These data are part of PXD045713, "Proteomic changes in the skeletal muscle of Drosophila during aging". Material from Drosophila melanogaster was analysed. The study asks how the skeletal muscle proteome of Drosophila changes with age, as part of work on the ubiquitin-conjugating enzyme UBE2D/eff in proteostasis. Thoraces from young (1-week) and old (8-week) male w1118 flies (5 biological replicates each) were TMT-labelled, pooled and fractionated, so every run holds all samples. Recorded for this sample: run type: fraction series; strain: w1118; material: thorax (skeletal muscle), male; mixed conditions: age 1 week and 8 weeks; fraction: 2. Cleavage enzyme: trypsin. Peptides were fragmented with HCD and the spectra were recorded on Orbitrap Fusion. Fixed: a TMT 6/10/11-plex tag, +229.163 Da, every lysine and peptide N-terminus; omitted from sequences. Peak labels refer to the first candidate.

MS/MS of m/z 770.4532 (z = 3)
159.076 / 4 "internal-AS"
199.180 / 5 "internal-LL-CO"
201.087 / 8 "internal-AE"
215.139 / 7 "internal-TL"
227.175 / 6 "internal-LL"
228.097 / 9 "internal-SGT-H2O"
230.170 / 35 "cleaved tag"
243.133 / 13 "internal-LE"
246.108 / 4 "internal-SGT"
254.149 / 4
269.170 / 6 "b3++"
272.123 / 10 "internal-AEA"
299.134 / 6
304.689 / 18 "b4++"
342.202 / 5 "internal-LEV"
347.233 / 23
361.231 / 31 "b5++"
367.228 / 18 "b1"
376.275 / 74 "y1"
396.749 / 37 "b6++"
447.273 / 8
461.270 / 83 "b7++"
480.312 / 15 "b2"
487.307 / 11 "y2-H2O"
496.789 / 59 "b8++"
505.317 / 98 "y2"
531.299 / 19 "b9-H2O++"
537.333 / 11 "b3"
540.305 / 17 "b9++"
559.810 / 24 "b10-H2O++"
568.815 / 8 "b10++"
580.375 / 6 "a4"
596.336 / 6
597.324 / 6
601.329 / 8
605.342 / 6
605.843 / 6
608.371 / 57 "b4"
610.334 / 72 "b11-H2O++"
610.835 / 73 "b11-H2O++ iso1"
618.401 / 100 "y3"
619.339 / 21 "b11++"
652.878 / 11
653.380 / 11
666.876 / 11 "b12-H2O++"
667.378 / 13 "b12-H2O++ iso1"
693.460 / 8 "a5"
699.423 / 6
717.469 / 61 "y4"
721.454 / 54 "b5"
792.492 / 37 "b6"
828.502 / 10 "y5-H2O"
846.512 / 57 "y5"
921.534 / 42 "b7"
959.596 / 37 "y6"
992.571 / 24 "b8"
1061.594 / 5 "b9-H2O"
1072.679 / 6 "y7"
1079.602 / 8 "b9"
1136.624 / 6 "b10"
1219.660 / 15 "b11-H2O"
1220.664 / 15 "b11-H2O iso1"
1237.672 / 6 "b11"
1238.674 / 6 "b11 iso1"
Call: HLGAIAEASGTLLEVLEK
Conf.: firm, 99%
Next best: none
Precursor mass error: -1.3 ppm | Cleavages seen: 17 of 17 | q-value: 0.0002 | Source protein: Peroxisomal multifunctional enzyme type 2 (Mfe2, Q9VXJ0) | Location: 288-305 | Taxon: Drosophila melanogaster | Observed mass: 2308.338 Da | Stretches of unproven order: none